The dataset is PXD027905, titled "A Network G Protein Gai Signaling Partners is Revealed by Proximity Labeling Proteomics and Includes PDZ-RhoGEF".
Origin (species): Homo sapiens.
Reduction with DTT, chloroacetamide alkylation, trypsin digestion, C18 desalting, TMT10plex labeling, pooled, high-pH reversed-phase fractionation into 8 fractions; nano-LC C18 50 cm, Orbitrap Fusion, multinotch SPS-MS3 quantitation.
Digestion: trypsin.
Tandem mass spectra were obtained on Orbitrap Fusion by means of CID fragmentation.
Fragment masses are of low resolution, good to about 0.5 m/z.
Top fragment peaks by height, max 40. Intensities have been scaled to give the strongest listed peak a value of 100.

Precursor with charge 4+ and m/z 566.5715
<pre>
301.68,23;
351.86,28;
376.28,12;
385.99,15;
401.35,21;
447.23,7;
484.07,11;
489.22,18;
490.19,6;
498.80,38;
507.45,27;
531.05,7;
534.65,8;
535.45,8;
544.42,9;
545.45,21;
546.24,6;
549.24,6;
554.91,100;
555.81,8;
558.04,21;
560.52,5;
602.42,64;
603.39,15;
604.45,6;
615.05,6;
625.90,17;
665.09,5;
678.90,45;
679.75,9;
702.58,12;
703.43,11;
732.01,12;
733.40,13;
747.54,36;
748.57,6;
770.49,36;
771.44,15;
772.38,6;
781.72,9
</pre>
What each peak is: y3++ (301.68) | b2++ (351.86) | y1 (376.28) | y5++ (385.99) | b3++ (401.35) | b9+++ (498.80) | b5++ (507.45) | b11+++ (554.91) | y3 (602.42) | y3 M+1 (603.39) | b7++ (615.05) | y9++ (625.90) | b8++ (678.90) | b2 (702.58) | y11++ (732.01) | b9++ (747.54) | y5 (770.49) | y5 M+1 (771.44) | y12++ (781.72)
Match: [+229.1629]-K[+229.1629]DVPDSQQHPAPEK[+229.1629] 99%
Precursor error: -0.3 ppm; Explained intensity: 73%; Cleavages seen: 8 of 13; Protein match: Bromodomain-containing protein 4 (BRD4, O60885); Observed mass: 2262.257 Da; Residues the ladder does not order: K1-D2, P4-D5, S6-Q7, P10-A11, P12-E13